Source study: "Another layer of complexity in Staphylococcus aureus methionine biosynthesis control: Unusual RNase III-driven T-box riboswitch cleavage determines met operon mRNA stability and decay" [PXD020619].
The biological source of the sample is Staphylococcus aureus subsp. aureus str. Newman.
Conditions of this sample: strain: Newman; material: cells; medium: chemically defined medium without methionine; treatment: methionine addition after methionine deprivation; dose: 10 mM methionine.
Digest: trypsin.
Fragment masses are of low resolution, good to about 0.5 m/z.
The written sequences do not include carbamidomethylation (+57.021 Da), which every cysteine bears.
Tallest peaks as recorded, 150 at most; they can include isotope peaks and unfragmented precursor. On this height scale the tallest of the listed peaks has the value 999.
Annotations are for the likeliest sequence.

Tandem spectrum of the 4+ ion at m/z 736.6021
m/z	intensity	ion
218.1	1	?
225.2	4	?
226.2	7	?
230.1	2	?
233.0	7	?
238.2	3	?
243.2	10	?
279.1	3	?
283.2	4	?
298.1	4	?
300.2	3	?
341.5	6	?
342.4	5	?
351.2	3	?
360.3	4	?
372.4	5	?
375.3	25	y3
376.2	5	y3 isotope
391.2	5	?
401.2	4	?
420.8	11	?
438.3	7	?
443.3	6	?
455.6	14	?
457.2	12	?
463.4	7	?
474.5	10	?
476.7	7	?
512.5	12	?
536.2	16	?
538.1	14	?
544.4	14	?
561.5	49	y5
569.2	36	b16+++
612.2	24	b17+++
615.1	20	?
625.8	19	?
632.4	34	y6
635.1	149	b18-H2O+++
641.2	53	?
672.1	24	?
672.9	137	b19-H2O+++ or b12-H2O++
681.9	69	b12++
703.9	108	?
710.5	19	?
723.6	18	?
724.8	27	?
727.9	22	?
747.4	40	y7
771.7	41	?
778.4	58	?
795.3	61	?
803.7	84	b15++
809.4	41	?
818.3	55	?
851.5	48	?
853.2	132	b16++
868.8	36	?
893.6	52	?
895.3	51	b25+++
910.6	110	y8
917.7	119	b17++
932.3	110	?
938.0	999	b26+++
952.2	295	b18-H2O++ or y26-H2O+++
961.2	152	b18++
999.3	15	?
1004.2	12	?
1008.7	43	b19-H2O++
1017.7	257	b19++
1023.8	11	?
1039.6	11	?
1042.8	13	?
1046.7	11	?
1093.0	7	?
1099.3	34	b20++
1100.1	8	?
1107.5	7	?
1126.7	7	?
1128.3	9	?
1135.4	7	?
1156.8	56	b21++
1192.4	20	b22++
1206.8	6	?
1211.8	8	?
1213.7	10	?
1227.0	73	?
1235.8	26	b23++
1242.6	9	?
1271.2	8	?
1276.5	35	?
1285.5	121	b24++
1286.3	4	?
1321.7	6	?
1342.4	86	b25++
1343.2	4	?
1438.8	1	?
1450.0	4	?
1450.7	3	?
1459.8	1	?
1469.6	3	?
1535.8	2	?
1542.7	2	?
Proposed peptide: ADQSKEEFDKALGDAVESIYDASVNKN
Confidence: near certain, 99%
Close rivals: none
Modifications: none | Chemical formula: C125H195N33O49 | Theoretical neutral mass: 2942.3781 Da | Error: +0.4 ppm | Cleavages seen: 13 of 26 | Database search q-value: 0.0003